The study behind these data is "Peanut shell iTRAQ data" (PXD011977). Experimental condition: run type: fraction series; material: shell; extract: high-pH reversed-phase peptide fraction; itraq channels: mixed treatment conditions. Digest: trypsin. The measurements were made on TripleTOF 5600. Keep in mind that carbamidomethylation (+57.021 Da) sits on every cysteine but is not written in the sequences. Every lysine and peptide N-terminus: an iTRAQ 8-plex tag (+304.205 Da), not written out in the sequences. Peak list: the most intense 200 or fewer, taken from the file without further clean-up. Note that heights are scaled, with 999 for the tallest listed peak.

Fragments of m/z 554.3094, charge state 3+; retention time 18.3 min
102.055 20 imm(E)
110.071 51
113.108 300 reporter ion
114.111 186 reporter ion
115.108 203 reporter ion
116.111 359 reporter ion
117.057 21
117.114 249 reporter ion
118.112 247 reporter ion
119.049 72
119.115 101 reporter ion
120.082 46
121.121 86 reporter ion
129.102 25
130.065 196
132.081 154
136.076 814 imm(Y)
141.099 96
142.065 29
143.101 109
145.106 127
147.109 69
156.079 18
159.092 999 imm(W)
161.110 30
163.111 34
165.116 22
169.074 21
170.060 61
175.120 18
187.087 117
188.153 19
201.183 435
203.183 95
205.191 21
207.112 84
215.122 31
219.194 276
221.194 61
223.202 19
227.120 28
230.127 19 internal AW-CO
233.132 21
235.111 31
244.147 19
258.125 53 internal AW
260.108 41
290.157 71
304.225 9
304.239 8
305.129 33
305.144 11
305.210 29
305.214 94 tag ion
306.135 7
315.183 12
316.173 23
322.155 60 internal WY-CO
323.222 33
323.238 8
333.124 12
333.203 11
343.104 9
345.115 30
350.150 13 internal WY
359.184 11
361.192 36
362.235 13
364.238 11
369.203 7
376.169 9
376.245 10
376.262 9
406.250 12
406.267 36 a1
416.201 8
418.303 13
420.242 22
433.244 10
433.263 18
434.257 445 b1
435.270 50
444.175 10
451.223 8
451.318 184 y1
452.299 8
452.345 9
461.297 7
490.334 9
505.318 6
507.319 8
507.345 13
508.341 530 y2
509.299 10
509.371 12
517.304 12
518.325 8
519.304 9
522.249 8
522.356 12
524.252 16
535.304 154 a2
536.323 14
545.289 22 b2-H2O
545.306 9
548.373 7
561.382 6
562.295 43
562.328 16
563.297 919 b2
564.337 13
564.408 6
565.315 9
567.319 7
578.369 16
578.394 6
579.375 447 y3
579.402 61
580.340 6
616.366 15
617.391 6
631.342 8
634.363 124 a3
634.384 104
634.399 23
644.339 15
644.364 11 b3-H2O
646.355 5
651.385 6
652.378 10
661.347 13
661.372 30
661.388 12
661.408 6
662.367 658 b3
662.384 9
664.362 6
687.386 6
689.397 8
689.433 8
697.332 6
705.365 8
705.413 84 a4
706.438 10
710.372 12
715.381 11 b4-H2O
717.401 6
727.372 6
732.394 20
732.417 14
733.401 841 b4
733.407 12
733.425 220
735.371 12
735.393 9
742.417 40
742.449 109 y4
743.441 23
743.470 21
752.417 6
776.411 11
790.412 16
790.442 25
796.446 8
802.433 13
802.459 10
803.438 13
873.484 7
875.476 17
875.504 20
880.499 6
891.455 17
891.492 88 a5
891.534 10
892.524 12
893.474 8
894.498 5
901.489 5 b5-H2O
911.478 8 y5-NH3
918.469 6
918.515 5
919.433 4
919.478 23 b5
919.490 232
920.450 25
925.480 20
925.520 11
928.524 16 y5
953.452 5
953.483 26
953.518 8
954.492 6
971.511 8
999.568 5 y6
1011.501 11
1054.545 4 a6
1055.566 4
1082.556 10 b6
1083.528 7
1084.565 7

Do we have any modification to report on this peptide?
None to report.

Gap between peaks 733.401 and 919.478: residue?
The spacing comes out at 186.077. That corresponds to tryptophan (W), residue mass 186.079.

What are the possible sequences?
* EEVAWYAGK (high)

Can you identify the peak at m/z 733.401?
Peak m/z 733.401 -> b4: the first 4 residues (EEVA), charge 1+.

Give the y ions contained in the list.
y1, y2, y3, y4, y5 and y6.

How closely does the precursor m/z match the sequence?
The expected m/z is 554.3100, making the error -1.1 ppm.

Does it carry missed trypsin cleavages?
There are none.